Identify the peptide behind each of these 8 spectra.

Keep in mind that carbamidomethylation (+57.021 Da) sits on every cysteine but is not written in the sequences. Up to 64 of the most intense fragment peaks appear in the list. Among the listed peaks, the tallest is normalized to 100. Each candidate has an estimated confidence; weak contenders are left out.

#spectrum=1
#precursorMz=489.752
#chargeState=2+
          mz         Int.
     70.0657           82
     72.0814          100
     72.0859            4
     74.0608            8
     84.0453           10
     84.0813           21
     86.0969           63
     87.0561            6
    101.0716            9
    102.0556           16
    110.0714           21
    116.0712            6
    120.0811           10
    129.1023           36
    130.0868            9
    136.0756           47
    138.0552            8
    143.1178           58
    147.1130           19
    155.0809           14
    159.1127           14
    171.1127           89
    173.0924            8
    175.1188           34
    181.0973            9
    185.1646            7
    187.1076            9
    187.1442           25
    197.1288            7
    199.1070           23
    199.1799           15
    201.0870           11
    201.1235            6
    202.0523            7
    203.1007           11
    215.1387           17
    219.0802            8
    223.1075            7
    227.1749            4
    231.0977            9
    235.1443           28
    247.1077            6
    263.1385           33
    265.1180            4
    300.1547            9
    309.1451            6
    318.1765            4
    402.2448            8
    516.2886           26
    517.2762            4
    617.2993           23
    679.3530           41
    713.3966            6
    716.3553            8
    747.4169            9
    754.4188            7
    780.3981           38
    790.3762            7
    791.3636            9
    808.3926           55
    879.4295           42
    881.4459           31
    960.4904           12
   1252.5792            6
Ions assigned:
175.1188,y1
402.2448,y3
516.2886,y4
679.3530,y5
808.3926,y6
879.4295,y7
171.1127,b2
300.1547,b3
790.3762,y6-H2O
791.3636,y6-NH3
143.1178,a2
173.0924,int AE-CO
201.0870,int AE
72.0814,V immonium
84.0453,E-H2O immonium
86.0969,L/I immonium
87.0561,N immonium
102.0556,E immonium
136.0756,Y immonium
Best match: VAEYNNIR
Probability: 0.99
Order taken from the database: N6-I7

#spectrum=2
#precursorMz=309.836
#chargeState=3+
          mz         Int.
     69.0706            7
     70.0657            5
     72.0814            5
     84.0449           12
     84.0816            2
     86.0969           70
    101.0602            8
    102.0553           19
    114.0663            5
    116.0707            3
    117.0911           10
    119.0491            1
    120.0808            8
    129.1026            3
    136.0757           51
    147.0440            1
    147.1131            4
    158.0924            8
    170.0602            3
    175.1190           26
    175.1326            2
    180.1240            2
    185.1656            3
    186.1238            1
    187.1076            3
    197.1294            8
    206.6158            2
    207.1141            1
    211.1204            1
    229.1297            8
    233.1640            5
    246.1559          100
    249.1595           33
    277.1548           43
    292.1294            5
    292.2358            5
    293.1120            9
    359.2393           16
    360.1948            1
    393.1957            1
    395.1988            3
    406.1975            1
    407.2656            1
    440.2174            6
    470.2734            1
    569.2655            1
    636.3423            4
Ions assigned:
175.1190,y1
246.1559,y2
359.2393,y3
180.1240,y3++
277.1548,b2
440.2174,b3
569.2655,b4
158.0924,y1-NH3
229.1297,y2-NH3
470.2734,y4-H2O
249.1595,a2
293.1120,int YE
406.1975,int LYE
84.0449,E-H2O immonium
86.0969,L/I immonium
102.0553,E immonium
136.0757,Y immonium
Best match: YLYEIAR
Probability: 0.98
Order taken from the database: Y1-L2

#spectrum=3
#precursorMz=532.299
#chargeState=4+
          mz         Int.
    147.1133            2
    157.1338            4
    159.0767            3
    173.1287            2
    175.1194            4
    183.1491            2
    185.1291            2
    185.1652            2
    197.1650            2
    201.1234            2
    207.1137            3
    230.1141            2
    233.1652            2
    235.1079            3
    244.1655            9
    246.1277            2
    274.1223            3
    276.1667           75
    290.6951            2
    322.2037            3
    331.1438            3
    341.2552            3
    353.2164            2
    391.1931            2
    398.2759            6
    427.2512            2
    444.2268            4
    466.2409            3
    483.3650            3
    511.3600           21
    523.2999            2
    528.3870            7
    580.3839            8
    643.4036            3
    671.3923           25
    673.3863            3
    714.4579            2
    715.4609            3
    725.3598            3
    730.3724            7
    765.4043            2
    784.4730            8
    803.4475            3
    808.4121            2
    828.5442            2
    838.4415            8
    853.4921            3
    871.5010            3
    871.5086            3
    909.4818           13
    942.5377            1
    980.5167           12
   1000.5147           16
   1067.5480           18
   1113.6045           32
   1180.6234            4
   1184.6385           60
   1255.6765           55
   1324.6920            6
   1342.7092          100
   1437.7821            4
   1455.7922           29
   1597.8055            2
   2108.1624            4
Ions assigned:
175.1194,y1
276.1667,y2
391.1931,y3
730.3724,y6
1000.5147,y8
1113.6045,y9
1184.6385,y10
1255.6765,y11
1342.7092,y12
1455.7922,y13
808.4121,y14++
341.2552,b3
398.2759,b4
511.3600,b5
671.3923,b6
784.4730,b7
871.5086,b8
942.5377,b9
1324.6920,y12-H2O
1437.7821,y13-H2O
1597.8055,y14-H2O
853.4921,b8-H2O
427.2512,b8-H2O++
483.3650,a5
157.1338,int AL-CO
159.0767,int SA
173.1287,int LS-CO
185.1291,int AL
201.1234,int LS
230.1141,int SAA
246.1277,int LC-CO
274.1223,int LC
331.1438,int GLC
444.2268,int LGLC
Best match: KVLGLCLSAALNRPLEDTR
Probability: 0.99
Order taken from the database: K1-L3, N12-R13, P14-E16

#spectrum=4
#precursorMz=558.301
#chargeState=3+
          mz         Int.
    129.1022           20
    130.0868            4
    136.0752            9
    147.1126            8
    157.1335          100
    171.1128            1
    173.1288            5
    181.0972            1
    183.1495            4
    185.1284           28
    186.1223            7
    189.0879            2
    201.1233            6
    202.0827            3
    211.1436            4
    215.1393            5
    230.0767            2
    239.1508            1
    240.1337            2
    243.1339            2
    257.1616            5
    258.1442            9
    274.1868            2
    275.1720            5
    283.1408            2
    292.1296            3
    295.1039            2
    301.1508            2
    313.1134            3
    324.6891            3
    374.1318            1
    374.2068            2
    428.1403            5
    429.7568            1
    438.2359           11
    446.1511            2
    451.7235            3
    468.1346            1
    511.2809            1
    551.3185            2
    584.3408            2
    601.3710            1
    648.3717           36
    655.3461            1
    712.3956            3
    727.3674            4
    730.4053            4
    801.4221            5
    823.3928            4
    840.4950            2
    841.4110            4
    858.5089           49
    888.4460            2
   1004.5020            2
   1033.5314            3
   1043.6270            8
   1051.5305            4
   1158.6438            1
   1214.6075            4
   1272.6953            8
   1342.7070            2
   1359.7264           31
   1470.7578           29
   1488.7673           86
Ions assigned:
147.1126,y1
275.1720,y2
438.2359,y3
551.3185,y4
648.3717,y5
324.6891,y5++
858.5089,y7
429.7568,y7++
1043.6270,y9
1158.6438,y10
1272.6953,y11
1359.7264,y12
1488.7673,y13
185.1284,b2
129.1022,y1-H2O
130.0868,y1-NH3
257.1616,y2-H2O
258.1442,y2-NH3
1342.7070,y12-NH3
1470.7578,y13-H2O
157.1335,a2
183.1495,int PL-CO
186.1223,int GK
202.0827,int SN
211.1436,int PL
215.1393,int IE-CO
230.0767,int ND
243.1339,int IE
292.1296,int YQ
301.1508,int DGK
374.1318,int SNDG
374.2068,int PLY
446.1511,int ESND
584.3408,int PLPLY
136.0752,Y immonium
Best match: AIESNDGKPLPLYQK
Probability: 0.99
Order taken from the database: A1-I2, G7-K8, P9-L10

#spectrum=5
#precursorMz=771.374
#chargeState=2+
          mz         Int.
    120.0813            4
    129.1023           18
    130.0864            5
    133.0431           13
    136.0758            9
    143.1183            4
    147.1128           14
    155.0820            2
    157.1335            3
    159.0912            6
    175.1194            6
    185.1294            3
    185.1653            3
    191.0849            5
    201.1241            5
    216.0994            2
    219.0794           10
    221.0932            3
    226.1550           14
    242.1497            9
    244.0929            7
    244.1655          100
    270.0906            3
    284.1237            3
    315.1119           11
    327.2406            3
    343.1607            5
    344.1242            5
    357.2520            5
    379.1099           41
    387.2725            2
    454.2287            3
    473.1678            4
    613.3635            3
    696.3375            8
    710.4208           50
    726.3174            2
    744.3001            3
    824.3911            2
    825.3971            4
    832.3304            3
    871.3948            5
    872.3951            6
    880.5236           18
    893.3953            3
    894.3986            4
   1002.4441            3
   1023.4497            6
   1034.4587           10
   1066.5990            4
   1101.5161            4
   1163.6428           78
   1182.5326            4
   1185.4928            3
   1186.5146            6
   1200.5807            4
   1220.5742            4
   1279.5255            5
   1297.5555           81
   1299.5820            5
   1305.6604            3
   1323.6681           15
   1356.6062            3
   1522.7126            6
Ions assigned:
175.1194,y1
387.2725,y3
613.3635,y5
710.4208,y6
880.5236,y8
1066.5990,y10
1163.6428,y11
1323.6681,y12
219.0794,b2
379.1099,b3
832.3304,b8
1305.6604,y12-H2O
155.0820,b2-CH4SO
315.1119,b3-CH4SO
191.0849,a2
244.0929,int GEG
284.1237,int PGE
454.2287,int PGEGL
133.0431,C(cam) immonium
Best match: M(+15.99)ACPGEGLPPELVR
Probability: 0.99
Order taken from the database: M1-A2, G5-E6, G7-L8, P10-E11, L12-V13

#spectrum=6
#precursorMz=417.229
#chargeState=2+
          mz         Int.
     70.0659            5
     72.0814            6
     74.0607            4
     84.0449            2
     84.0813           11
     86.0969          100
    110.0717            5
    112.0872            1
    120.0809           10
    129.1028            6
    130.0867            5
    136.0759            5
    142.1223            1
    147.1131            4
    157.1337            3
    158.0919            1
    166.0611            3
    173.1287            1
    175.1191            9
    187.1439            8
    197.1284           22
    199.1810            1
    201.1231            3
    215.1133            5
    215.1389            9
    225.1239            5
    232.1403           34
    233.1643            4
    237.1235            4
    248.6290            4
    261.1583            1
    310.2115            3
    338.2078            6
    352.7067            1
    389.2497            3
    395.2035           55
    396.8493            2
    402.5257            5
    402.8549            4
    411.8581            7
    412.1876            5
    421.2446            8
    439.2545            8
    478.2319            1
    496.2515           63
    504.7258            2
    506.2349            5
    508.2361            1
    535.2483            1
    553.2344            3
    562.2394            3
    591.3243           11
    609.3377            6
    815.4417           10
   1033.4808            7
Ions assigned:
175.1191,y1
232.1403,y2
395.2035,y3
496.2515,y4
248.6290,y4++
609.3377,y5
225.1239,b2
338.2078,b3
439.2545,b4
158.0919,y1-NH3
215.1133,y2-NH3
591.3243,y5-H2O
352.7067,y6-H2O++
421.2446,b4-H2O
84.0449,a1
197.1284,a2
310.2115,a3
187.1439,int LT-CO
215.1389,int LT
74.0607,T immonium
86.0969,L/I immonium
112.0872,R-NH3 immonium
136.0759,Y immonium
Best match: (-17.03)-QLLTYGR
Probability: 0.99
Order taken from the database: Q1-L2

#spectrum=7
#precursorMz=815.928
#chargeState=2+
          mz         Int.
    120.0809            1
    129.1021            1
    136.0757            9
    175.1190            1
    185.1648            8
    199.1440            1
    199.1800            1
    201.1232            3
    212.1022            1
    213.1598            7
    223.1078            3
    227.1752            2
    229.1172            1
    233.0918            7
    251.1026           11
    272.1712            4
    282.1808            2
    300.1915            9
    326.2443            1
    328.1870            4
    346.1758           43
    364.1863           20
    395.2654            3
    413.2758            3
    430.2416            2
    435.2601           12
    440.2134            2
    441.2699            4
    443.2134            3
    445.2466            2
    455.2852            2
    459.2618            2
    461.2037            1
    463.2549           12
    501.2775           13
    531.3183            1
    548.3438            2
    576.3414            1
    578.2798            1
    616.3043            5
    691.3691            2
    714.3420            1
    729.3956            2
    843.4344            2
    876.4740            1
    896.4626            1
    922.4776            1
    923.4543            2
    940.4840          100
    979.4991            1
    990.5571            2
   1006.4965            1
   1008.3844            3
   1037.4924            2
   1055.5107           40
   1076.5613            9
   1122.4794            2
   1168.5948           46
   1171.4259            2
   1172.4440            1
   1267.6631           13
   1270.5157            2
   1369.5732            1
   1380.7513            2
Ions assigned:
175.1190,y1
272.1712,y2
430.2416,y4
501.2775,y5
616.3043,y6
729.3956,y7
843.4344,y8
940.4840,y9
1055.5107,y10
1168.5948,y11
1267.6631,y12
1380.7513,y13
251.1026,b2
364.1863,b3
463.2549,b4
576.3414,b5
691.3691,b6
922.4776,y9-H2O
923.4543,y9-NH3
1037.4924,y10-H2O
233.0918,b2-H2O
346.1758,b3-H2O
445.2466,b4-H2O
223.1078,a2
435.2601,a4
548.3438,a5
185.1648,int LV-CO
201.1232,int SL
212.1022,int PN
213.1598,int LV
229.1172,int LD
282.1808,int SLV-H2O
300.1915,int SLV
326.2443,int LVL
328.1870,int VLD
413.2758,int SLVL
440.2134,int LDPN
441.2699,int LVLD
136.0757,Y immonium
Best match: YSLVLDPNLDAGTPR
Probability: 0.99
Order taken from the database: Y1-S2, G12-T13

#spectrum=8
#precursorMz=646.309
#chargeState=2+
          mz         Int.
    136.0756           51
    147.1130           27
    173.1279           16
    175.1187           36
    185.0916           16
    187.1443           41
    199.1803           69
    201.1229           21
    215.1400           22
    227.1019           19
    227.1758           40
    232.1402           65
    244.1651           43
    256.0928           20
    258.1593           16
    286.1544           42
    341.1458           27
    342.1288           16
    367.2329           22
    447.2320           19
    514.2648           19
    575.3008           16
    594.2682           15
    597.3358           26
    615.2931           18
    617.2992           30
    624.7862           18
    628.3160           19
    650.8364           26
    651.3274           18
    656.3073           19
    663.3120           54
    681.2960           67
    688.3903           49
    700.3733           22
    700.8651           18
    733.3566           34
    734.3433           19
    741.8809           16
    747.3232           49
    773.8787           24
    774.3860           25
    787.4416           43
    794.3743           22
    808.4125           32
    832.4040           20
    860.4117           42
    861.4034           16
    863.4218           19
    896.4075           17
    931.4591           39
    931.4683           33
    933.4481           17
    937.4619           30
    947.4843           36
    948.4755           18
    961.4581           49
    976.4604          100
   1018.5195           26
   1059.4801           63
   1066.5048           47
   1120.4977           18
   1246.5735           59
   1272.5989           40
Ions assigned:
147.1130,y1
575.3008,y5
688.3903,y6
787.4416,y7
947.4843,y8
1018.5195,y9
201.1229,y2-NH3
256.0928,b3-H2O
Best match: GSEACVLEDLAK
Probability: 0.90
Order taken from the database: G1-E3, E8-A11

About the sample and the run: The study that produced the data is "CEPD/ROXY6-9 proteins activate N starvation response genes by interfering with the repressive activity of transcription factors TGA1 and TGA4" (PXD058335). Species sampled: Arabidopsis thaliana. Proteolysis was carried out with trypsin. For these measurements the instrument was Q Exactive HF. The software merged each recognised isotope cluster into one peak at charge 1.